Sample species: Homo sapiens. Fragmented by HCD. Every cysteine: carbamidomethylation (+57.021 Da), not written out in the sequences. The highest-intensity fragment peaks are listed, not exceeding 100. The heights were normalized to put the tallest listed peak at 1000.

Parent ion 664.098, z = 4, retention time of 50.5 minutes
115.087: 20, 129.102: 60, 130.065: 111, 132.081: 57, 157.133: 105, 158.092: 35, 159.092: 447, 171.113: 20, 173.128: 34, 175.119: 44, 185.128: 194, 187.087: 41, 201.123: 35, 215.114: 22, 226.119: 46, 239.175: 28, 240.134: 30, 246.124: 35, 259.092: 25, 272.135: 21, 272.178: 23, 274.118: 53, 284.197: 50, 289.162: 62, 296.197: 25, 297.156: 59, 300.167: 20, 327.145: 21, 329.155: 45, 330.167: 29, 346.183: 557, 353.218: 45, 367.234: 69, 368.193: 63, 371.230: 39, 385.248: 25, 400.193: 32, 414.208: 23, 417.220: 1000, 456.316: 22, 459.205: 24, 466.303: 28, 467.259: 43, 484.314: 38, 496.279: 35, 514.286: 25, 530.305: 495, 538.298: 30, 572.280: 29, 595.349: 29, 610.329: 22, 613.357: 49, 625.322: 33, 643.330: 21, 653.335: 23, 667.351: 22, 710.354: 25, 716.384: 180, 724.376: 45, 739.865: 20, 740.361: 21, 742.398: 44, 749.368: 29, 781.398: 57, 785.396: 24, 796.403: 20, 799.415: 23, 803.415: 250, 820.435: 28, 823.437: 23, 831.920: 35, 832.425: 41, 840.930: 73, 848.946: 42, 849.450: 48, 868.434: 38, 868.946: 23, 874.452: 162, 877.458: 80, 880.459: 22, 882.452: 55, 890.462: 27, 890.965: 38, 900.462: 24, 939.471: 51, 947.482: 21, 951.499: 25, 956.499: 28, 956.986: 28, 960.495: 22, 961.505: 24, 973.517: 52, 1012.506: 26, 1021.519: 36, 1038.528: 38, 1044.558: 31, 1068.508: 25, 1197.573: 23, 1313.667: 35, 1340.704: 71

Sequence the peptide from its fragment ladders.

The precursor ion at m/z 664.098 carries charge 4+, so its neutral mass is 2652.363 Da.

In the y series, reading runs from the C-terminus and begins at water plus a proton (19.018):
y1 175.119: +156.101 = R
y 289.162: +114.043 = maybe N, or G + G
y 346.183: +57.021 = G
y 417.220: +71.037 = A
y 530.305: +113.085 = L/I
y 716.384: +186.079 = W
y 803.415: +87.031 = S
y 874.452: +71.037 = A
y 973.517: +99.065 = V
y 1044.558: +71.041 = A
y 1340.704: +296.146 = unidentified residues
How far from the last y ion to MH+? 1312.67 = unidentified residues

b ladder as read from the N-terminus, with a proton (1.007) as the base:
b2 185.128: +184.121 = maybe A + L/I; order not shown
b3 284.197: +99.069 = V
b4 371.230: +87.033 = S
b5 484.314: +113.084 = L/I
b6 613.357: +129.043 = E
b7 742.398: +129.041 = E
b8 799.415: +57.017 = G
b9 900.462: +101.047 = T
b 1313.667: +413.205 = unidentified residues

What the steps support is <gap 184.121>VSLEEGT<gap 413.205><gap 296.146>AVASWLAG<gap 114.043>R; they leave the rest open. Mass does not tell L from I, so L stands for either.

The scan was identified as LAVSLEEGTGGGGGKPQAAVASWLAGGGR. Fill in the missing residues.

184.121: LA, 184.121 by calculation
413.205: GGGGGK, 413.202 by calculation
296.146: PQA, 296.148 by calculation
114.043: GG, 114.043 by calculation
Total: 2652.362 Da calculated, 2652.363 Da from the precursor.

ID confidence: 0.99
Assignments: 157.133 (a2) | 158.092 (y1-NH3) | 159.092 (immonium W) | 171.113 (AV internal) | 173.128 (SL-CO internal) | 175.119 (y1) | 185.128 (b2) | 201.123 (SL internal) | 215.114 (y2-NH3) | 226.119 (PQ internal) | 246.124 (SW-CO internal) | 259.092 (EE internal) | 272.135 (y3-NH3) | 274.118 (SW internal) | 284.197 (b3) | 289.162 (y3) | 297.156 (PQA internal) | 300.167 (GGGK internal) | 329.155 (y4-NH3) | 330.167 (SLE internal) | 346.183 (y4) | 353.218 (b4-H2O) | 368.193 (PQAA internal) | 371.230 (b4) | 400.193 (y5-NH3) | 417.220 (y5) | 456.316 (a5) | 459.205 (SLEE internal) | 466.303 (b5-H2O) | 467.259 (PQAAV internal) | 484.314 (b5) | 530.305 (y6) | 538.298 (PQAAVA internal) | 595.349 (b6-H2O) | 613.357 (b6) | 716.384 (y7) | 742.398 (b7) | 796.403 (b18-H2O++) | 799.415 (b8) | 803.415 (y8) | 820.435 (y18++) | 831.920 (b19-H2O++) | 832.425 (b19-NH3++) | 840.930 (b19++) | 848.946 (y19++) | 849.450 (y19++ isotope) | 868.946 (y20-NH3++) | 874.452 (y9) | 877.458 (y20++) | 882.452 (b9-H2O) | 890.462 (b20++) | 890.965 (b20++ isotope) | 900.462 (b9) | 939.471 (b10-H2O) | 947.482 (y22-H2O++) | 956.499 (y22++) | 960.495 (b22-H2O++) | 973.517 (y10) | 1012.506 (y23-NH3++) | 1044.558 (y11) | 1313.667 (b15) | 1340.704 (y14)